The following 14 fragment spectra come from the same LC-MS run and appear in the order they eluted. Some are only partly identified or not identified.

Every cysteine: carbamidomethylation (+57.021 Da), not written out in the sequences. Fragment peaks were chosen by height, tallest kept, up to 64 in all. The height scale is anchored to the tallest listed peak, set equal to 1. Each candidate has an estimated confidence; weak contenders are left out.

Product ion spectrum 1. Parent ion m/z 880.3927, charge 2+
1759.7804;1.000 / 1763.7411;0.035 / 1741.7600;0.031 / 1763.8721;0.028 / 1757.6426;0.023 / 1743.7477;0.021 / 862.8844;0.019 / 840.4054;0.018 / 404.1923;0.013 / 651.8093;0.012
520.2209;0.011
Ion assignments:
404.1923: y3 +NN(deam)R
840.4054: y6 +HLW
651.8093: y10^2+
520.2209: b9-H2O^2+
1759.7804: prec
Peptide call: INDDNPNHHLWNN(deam)R (prob. 35%); else INDDNPNHHLWN(deam)NR (prob. 25%)
The doubt is over which residue is modified.

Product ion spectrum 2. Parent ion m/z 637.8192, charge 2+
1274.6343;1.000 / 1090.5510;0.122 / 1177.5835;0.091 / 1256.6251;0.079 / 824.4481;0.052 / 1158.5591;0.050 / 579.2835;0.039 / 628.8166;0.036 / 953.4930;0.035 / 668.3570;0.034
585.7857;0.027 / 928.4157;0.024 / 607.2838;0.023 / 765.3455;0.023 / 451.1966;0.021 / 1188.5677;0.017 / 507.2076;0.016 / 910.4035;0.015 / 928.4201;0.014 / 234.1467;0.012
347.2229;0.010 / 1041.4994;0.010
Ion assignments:
234.1467: y2 +SK
347.2229: y3 +L
668.3570: y6 +ASY
824.4481: y8 +GV
953.4930: y9 +E
1090.5510: y10 +H
1177.5835: y11 +S
451.1966: b4
607.2838: b6 +GV
765.3455: b8 +AS
928.4157: b9 +Y
1041.4994: b10 +L
910.4035: b9-H2O
579.2835: a6
628.8166: prec-H2O^2+
1274.6343: prec
Peptide call: PSHEGVASYLSK (prob. 99%)
Share of listed intensity explained: 88%
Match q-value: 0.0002
From protein: Alkyl hydroperoxide reductase/ Thiol specific antioxidant/ Mal allergen (Amuc_1321, B2UKM2)
Order not shown by the fragments: G5-V6, A7-S8, S11-K12

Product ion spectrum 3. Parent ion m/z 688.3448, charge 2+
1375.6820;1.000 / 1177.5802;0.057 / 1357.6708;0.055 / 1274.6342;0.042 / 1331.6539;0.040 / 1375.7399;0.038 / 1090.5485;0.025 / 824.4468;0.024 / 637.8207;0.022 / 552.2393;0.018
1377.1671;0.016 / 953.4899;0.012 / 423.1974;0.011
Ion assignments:
824.4468: y8
953.4899: y9 +E
1090.5485: y10 +H
1177.5802: y11 +S
1274.6342: y12 +P
637.8207: y12^2+
423.1974: b4
552.2393: b5 +E
1375.6820: prec
Peptide call: TPSHEGVASYLSK (prob. 90%)
Share of listed intensity explained: 89%
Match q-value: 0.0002
From protein: Alkyl hydroperoxide reductase/ Thiol specific antioxidant/ Mal allergen (Amuc_1321, B2UKM2)
Order not shown by the fragments: G6-K13

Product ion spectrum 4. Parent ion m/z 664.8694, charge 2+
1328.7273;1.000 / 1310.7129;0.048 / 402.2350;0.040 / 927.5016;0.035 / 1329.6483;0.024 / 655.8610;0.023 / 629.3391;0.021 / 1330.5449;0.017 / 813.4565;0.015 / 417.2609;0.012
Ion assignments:
402.2350: y4
417.2609: b3 +LFR
629.3391: b5 +PD
813.4565: b7 +IA
927.5016: b8 +N
655.8610: prec-H2O^2+
1328.7273: prec
Peptide call: LFRPDIANPGTK (prob. 90%)
Share of listed intensity explained: 93%
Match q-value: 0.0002
From protein: Alpha-2-macroglobulin domain protein (Amuc_1565, B2ULJ9)
Order not shown by the fragments: L1-R3, P4-D5, I6-A7, P9-K12

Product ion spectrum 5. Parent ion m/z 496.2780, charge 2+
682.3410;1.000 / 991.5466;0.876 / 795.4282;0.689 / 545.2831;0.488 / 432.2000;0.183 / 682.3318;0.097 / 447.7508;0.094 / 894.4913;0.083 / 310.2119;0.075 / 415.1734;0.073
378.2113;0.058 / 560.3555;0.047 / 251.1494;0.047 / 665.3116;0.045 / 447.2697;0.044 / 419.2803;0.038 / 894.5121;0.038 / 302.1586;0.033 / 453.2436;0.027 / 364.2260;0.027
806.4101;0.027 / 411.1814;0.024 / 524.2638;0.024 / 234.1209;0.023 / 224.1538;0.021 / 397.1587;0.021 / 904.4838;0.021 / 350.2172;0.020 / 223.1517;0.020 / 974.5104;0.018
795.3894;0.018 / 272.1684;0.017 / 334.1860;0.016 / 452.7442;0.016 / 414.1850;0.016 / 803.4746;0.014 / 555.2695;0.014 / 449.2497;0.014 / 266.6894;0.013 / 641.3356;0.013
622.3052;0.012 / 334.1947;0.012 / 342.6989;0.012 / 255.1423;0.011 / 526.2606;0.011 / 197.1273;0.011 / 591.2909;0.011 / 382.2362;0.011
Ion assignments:
272.1684: y2 +PR
432.2000: y3 +C
545.2831: y4 +I
682.3410: y5 +H
795.4282: y6 +I
894.4913: y7 +V
447.7508: y7^2+
197.1273: b2 +PV
310.2119: b3 +I
447.2697: b4 +H
560.3555: b5 +I
255.1423: y2-NH3
415.1734: y3-NH3
665.3116: y5-NH3
991.5466: prec
251.1494: internal-IH
350.2172: internal-VIH
411.1814: internal-HIC
524.2638: internal-IHIC
Peptide call: PVIHICPR (prob. 99%)
Share of listed intensity explained: 85%
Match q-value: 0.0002
From protein: D-alanine--D-alanine ligase (ddl, B2UPW3)
Order not shown by the fragments: P7-R8

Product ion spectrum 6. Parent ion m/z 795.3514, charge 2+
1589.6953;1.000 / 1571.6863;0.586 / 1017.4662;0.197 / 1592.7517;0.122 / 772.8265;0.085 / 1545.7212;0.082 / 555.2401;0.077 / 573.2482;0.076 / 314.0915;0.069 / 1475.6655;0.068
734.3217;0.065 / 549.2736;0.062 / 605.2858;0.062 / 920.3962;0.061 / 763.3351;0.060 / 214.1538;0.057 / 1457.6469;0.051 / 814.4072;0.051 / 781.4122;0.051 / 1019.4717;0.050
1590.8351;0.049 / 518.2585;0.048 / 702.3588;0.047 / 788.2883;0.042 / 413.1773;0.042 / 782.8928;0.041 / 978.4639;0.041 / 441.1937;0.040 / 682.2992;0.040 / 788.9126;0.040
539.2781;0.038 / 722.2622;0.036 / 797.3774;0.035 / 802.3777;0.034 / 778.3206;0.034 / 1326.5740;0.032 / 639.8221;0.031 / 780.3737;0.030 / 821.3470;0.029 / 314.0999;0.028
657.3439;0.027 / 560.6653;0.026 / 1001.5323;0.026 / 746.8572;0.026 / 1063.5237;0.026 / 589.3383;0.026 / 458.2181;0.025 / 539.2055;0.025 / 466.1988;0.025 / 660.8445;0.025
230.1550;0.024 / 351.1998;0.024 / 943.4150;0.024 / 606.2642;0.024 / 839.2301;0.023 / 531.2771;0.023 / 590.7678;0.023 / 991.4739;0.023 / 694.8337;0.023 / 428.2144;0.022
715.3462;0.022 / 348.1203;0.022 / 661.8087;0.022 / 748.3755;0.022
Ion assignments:
518.2585: y4
605.2858: y5 +S
734.3217: y6 +E
920.3962: y7 +W
1017.4662: y8 +P
458.2181: b4
573.2482: b5 +D
441.1937: b4-NH3
555.2401: b5-H2O
214.1538: a2
1589.6953: prec
Peptide call: QLESDPWESIN(deam)DR (prob. 85%)
Share of listed intensity explained: 40%
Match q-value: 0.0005
From protein: 30S ribosomal protein S1 (Amuc_0247, B2UME1)
Order not shown by the fragments: Q1-S4, I10-R13

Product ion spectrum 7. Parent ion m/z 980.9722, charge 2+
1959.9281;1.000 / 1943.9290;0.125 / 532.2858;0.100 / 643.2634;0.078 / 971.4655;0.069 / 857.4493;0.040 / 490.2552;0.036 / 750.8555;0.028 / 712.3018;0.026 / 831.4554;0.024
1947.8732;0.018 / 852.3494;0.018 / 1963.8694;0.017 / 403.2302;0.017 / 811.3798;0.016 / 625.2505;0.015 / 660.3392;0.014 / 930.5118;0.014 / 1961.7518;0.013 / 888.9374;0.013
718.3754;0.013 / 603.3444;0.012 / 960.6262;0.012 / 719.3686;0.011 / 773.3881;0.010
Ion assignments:
532.2858: y4
857.4493: y7 +PLD
750.8555: y12^2+
712.3018: b7
811.3798: b8 +V
971.4655: prec-H2O^2+
1959.9281: prec
Peptide call: SAMGLHDVYEPLDPPYR with an M+1 precursor (prob. 70%)

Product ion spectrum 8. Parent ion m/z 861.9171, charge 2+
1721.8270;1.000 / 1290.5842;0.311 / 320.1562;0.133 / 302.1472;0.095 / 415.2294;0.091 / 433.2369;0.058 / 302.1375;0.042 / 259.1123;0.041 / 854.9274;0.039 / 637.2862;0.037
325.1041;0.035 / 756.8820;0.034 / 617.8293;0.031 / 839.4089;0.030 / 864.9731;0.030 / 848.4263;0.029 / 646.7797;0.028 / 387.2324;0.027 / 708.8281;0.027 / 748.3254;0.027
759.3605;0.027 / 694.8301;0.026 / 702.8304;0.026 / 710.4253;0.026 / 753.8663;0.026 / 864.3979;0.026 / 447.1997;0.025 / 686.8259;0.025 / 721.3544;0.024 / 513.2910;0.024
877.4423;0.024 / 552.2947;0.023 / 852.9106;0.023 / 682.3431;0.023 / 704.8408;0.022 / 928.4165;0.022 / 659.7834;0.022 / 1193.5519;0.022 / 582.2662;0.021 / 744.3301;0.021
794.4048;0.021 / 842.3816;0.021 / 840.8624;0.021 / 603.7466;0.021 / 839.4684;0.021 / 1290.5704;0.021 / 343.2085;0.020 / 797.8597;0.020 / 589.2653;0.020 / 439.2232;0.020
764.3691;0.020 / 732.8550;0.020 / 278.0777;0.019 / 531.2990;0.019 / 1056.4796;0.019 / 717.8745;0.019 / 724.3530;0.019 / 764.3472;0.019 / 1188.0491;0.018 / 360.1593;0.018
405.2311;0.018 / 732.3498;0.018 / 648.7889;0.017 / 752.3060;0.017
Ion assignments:
405.2311: y3 +VMR
848.4263: y7
1193.5519: y10 +ANC
1290.5842: y11 +P
320.1562: b3 +AFT
433.2369: b4 +L
637.2862: y11-NH3^2+
302.1472: b3-H2O
415.2294: b4-H2O
852.9106: prec-H2O^2+
Peptide call: AFTLPANCQDTVVMR (prob. 75%)

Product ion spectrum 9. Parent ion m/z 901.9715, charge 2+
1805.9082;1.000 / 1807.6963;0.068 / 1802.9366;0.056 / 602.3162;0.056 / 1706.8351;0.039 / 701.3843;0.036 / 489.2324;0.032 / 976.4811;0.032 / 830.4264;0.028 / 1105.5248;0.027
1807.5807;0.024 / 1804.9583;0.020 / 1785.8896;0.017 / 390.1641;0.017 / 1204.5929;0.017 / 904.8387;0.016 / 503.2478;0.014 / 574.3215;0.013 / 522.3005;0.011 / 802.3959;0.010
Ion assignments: none
Peptide call: unassigned

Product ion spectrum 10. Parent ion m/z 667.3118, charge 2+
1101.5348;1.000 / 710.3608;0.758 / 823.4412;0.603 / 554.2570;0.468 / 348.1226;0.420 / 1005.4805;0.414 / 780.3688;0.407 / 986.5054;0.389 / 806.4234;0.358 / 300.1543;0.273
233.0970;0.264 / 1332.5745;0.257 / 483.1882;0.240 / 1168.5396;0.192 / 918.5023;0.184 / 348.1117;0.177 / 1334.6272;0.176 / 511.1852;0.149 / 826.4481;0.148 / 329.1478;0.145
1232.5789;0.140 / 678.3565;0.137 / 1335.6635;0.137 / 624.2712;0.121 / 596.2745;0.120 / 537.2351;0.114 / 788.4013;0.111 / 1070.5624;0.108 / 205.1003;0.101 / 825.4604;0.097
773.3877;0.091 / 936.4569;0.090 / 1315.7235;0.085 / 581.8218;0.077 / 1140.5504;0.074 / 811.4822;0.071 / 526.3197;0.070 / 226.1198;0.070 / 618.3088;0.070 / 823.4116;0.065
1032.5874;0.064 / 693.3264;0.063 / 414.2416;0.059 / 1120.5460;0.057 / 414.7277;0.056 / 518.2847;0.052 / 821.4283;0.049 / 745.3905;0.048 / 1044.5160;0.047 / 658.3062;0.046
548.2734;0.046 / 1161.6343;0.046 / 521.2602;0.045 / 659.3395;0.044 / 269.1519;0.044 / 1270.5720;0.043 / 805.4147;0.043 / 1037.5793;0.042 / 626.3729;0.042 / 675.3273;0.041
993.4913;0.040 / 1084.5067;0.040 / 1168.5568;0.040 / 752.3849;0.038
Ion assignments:
329.1478: y2 +YF
554.2570: y4 +PQ
710.3608: y5 +R
823.4412: y6 +I
986.5054: y7 +Y
1101.5348: y8 +D
1232.5789: y9 +M
233.0970: b2 +TM
348.1226: b3 +D
511.1852: b4 +Y
624.2712: b5 +I
780.3688: b6 +R
1005.4805: b8 +PQ
1168.5396: b9 +Y
537.2351: y4-NH3
693.3264: y5-NH3
806.4234: y6-NH3
1084.5067: y8-NH3
205.1003: a2
483.1882: a4
596.2745: a5
1140.5504: a9
658.3062: prec-H2O^2+
226.1198: internal-PQ
Peptide call: TMDYIRPQYF (prob. 99%)
Share of listed intensity explained: 66%
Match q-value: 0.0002
From protein: Uncharacterized protein (Amuc_1656, B2UM31)
Order not shown by the fragments: P7-Q8

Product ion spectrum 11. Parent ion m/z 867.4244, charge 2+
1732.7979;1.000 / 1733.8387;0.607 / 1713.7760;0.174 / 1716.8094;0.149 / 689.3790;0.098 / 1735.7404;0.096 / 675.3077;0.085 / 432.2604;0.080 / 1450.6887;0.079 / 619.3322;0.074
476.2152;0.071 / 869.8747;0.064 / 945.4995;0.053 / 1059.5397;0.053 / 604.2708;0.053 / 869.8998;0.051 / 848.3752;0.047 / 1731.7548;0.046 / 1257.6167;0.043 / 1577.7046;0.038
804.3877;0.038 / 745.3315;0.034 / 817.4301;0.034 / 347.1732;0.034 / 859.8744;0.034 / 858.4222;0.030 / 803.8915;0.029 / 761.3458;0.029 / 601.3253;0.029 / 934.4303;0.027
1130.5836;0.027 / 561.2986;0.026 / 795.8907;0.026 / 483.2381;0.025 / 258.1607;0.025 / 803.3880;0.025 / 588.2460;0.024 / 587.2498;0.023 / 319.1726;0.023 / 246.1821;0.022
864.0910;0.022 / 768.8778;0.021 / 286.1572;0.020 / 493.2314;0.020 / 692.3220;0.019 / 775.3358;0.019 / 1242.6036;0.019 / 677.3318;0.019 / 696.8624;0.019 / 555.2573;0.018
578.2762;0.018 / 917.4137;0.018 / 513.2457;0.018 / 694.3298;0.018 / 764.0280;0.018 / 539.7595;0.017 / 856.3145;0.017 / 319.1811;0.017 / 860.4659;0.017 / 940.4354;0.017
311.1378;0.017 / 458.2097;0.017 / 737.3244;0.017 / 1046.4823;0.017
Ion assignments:
246.1821: y2 +VK
432.2604: y3 +W
689.3790: y5 +AW
817.4301: y6 +Q
945.4995: y8 +GA
1059.5397: y9 +N
1130.5836: y10 +A
694.3298: y12^2+ +EQ
803.3880: y14^2+ +AF
347.1732: b4
476.2152: b5 +E
604.2708: b6 +Q
675.3077: b7 +A
917.4137: b10 +NGA
601.3253: y4-NH3
458.2097: b5-H2O
587.2498: b6-NH3
858.4222: prec-H2O^2+
1733.8387: prec
803.8915: y14^2+ 13C
804.3877: y14^2+ 13C2
Peptide call: GAAFEQANGAQAWWVK (prob. 99%)
Share of listed intensity explained: 36%
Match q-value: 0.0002
From protein: Uncharacterized protein (Amuc_0435, B2UNG1)
Order not shown by the fragments: G1-A2, A3-F4, G9-A10, A12-W13, V15-K16

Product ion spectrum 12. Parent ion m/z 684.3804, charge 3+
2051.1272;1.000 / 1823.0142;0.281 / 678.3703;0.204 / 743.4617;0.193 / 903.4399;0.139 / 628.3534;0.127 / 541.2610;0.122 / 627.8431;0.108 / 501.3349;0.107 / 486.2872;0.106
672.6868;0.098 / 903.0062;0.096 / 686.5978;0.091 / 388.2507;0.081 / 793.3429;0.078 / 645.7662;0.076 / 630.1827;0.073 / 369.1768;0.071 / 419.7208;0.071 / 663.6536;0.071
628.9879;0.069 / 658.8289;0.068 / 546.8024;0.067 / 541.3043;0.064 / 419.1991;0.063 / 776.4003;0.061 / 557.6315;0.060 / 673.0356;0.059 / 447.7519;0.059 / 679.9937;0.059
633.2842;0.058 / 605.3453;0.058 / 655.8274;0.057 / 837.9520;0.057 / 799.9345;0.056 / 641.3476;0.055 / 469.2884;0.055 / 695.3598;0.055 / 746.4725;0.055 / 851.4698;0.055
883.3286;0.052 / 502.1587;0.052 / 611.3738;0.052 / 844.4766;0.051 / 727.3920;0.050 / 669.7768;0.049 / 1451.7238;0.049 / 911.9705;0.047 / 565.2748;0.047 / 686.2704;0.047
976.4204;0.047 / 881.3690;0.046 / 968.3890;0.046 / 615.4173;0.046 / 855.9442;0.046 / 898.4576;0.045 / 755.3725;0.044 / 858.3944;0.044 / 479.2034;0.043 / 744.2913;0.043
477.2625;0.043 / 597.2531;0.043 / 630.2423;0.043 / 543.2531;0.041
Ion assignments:
388.2507: y3 +LQK
501.3349: y4 +L
743.4617: y6 +EI
486.2872: y8^2+ +DL
627.8431: y11^2+ +PEG
678.3703: y12^2+ +T
1823.0142: y16
447.7519: b8^2+
903.0062: y16-H2O^2+
Peptide call: VEELKPTPEGDLEILLQK (prob. 80%)

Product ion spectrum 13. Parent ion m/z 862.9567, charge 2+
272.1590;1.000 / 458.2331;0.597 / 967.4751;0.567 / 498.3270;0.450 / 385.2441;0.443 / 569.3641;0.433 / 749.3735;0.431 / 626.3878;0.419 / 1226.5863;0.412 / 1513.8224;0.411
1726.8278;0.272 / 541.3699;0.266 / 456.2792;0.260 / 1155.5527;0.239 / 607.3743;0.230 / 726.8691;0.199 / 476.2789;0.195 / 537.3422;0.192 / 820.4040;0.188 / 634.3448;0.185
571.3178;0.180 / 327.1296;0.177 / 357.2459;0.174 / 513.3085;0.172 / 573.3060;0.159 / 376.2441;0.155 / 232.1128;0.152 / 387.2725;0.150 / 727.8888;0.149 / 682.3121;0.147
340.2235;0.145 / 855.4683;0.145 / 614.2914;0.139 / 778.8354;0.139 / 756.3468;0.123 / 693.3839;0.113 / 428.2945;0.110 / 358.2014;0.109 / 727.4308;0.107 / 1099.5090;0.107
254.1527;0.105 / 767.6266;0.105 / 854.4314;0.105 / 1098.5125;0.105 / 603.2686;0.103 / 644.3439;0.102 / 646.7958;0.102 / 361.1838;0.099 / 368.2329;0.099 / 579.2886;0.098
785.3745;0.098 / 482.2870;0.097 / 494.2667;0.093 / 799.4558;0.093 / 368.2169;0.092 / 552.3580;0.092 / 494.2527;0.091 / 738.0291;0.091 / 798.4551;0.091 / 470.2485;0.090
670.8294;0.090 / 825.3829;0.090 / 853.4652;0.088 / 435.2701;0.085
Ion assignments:
476.2789: y4
634.3448: y6 +GT
749.3735: y7 +D
820.4040: y8 +A
967.4751: y9 +F
1098.5125: y10 +M
1155.5527: y11 +G
1226.5863: y12 +A
726.8691: y14^2+ +LL
272.1590: b3 +SAI
385.2441: b4 +L
498.3270: b5 +L
569.3641: b6 +A
626.3878: b7 +G
358.2014: y3-NH3
254.1527: b3-H2O
357.2459: a4
541.3699: a6
853.4652: prec-H2O^2+
1099.5090: y10 13C
Peptide call: SAILLAGMFADGTTTVR with an M+1 precursor (prob. 99%)
Share of listed intensity explained: 49%
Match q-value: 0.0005
From protein: 3-phosphoshikimate 1-carboxyvinyltransferase (aroA, B2UN97)
Order not shown by the fragments: S1-I3, G12-T13, T14-R17

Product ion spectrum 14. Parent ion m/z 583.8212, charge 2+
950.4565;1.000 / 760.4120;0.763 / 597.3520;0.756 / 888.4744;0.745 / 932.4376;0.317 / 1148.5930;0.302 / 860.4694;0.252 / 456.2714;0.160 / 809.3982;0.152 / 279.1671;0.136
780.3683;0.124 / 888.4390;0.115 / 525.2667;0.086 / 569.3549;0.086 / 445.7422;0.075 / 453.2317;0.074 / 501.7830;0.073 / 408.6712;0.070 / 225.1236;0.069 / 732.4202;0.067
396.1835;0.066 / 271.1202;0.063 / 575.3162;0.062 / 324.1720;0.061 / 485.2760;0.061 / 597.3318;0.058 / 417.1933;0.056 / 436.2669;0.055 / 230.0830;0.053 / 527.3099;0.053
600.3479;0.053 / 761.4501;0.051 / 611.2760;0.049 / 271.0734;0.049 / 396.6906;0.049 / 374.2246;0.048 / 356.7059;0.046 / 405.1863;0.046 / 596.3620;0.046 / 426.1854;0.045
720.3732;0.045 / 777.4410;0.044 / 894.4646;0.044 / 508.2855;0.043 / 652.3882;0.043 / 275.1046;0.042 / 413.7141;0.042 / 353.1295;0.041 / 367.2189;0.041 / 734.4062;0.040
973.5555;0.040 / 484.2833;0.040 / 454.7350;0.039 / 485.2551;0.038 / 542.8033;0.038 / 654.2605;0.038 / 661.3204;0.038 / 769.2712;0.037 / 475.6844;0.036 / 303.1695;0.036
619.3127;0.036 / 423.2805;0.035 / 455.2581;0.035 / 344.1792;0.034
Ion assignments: none
Peptide call: unknown

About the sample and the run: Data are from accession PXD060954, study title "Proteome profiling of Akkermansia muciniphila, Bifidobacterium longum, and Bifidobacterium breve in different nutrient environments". The biological material was derived from Akkermansia muciniphila ATCC BAA-835. The study asks how glycans shape growth and protein expression of Akkermansia muciniphila, Bifidobacterium breve and Bifidobacterium longum in monoculture and pairwise co-culture. Cultures were grown anaerobically for 24 h in BHI base medium alone or with glucose + N-acetylglucosamine, mucin or arabinoxylan, with three biological replicates each, and analysed by label-free proteomics. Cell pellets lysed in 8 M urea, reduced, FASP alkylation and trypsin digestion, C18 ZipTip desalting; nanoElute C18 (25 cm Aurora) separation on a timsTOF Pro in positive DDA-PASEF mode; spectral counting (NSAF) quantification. Peptides were produced with trypsin as the protease. MS/MS acquired on timsTOF Pro.